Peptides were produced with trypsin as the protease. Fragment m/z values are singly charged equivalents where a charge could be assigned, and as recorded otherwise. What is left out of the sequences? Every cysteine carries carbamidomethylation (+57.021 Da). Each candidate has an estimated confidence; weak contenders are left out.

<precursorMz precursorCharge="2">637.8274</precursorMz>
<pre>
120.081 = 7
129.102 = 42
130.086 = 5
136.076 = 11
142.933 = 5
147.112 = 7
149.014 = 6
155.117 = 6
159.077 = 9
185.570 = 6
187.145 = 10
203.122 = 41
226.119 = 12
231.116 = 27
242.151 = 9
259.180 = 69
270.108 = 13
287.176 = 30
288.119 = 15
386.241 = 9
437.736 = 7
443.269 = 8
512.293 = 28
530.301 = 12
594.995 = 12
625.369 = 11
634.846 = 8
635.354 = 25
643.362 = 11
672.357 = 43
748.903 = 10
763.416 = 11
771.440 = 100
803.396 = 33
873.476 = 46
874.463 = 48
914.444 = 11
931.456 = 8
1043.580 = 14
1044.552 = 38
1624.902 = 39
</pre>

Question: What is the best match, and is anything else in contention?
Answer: VMLQMPDLEAK, probability 0.99

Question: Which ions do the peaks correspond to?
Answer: y(6) 672.357 | y(1)-H2O 129.102 | a(2) 203.122 | y(7) 803.396 | b(2) 231.116 | y(8) 931.456 | y(1) 147.112 | y(1)-NH3 130.086

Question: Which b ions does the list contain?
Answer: b2.

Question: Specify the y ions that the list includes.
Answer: y1, y6, y7 and y8.